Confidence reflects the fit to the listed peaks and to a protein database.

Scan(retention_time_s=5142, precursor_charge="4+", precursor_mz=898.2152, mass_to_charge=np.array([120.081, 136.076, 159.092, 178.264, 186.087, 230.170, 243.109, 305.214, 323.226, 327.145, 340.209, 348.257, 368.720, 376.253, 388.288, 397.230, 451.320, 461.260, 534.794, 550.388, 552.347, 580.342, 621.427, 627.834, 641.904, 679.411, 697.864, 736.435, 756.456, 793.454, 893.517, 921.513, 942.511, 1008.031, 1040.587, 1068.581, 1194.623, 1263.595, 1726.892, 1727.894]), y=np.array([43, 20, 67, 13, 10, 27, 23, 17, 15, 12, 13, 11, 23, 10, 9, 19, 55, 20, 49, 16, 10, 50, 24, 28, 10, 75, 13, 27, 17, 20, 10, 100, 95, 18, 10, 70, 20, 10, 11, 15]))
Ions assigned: 451.320 y1 +K[+304.2071]; 550.388 y2 +V; 621.427 y3 +A; 641.904 y6(2+) +NK[+304.2071]D; 756.456 y8(2+) +TQ; 942.511 y11(2+) +PC[+57.0215]D; 1008.031 y12(2+) +M; 376.253 b1 +[+304.2071]-A; 580.342 b3 +GF; 679.411 b4 +V; 736.435 b5 +G; 793.454 b6 +G; 921.513 b7 +Q; 1068.581 b8 +F; 348.257 a1; 552.347 a3; 893.517 a7; 1040.587 a8; 186.087 internal GQ; 243.109 internal QN; 120.081 imm F; 136.076 imm Y; 159.092 imm W; 305.214 whole tag
Leading candidate: [+304.2071]-AGFVGGQFWSAYMPC[+57.0215]DTQNK[+304.2071]DAVK[+304.2071] (confidence 0.99)
Modified residues: a TMTpro tag on the N-terminus, carbamidomethylation on C15, a TMTpro tag on K20 and a TMTpro tag on K24
Molecular formula: C143[13C]21H248N34[15N]6O45S2
Backbone bonds with an ion: 14 of 23
Taxon: Mus musculus
Observed mass: 3588.832 Da
Order not fixed by the main ion series: G2-F3, W9-Y12, P14-D16, T17-Q18, N19-D21

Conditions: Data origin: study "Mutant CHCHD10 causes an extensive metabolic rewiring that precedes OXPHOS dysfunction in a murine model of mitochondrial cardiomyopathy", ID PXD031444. In terms of species, the sample is from Mus musculus. Conditions of this sample: material: heart. Proteins were subjected to digestion with trypsin. Instrument used: Orbitrap Fusion Lumos. Fragmentation used: HCD.